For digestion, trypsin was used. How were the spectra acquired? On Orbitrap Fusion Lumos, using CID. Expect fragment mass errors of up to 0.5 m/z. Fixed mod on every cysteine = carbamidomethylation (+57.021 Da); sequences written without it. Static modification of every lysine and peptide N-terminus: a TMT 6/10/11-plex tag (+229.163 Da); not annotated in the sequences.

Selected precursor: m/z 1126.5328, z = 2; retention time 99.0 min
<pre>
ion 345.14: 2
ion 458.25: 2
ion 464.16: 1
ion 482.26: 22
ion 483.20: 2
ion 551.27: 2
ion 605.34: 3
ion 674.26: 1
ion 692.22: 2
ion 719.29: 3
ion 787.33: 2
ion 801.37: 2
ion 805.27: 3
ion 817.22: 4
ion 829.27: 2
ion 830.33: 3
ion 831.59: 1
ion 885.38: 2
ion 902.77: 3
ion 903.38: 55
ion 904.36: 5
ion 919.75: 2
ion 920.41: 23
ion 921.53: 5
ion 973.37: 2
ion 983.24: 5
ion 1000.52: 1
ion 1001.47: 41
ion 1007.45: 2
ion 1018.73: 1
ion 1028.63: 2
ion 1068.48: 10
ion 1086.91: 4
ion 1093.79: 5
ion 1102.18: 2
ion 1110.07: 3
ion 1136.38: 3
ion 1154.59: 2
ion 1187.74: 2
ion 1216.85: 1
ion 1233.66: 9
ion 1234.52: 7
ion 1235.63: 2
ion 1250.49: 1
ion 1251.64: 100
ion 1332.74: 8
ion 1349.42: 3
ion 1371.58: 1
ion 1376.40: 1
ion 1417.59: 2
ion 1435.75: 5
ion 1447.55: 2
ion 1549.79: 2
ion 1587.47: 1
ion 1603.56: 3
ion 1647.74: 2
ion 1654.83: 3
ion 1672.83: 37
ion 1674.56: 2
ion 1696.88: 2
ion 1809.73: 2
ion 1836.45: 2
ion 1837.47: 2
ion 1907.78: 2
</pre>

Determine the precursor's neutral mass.
2251.051 Da, from (m/z − 1.00728) × 2.

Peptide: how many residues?
Length: 18 residues.

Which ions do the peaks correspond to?
482.26 (y4), 817.22 (y7 +PAS[+79.9663]), 1001.47 (y9 +PS), 1332.74 (y12 +SED), 1647.74 (y15 +SLD), 458.25 (b2 +DL), 605.34 (b3 +F), 692.22 (b4 +S), 805.27 (b5 +L), 920.41 (b6 +D), 1136.38 (b8 +SE), 1251.64 (b9 +D), 1435.75 (b11 +PS), 1603.56 (b13 +PA), 551.27 (y5-H3PO4), 719.29 (y7-H3PO4), 903.38 (y9-H3PO4), 1349.42 (y13-H3PO4), 1549.79 (y15-H3PO4), 1696.88 (y16-H3PO4), 1809.73 (y17-H3PO4), 1233.66 (b9-H2O), 1672.83 (b14-H3PO4), 483.20 (y4+i), 921.53 (b6+i)

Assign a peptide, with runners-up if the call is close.
DLFSLDSEDPSPAS[+79.9663]PPLR (very strong, 99%)

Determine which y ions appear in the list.
y4, y7, y9, y12 and y15.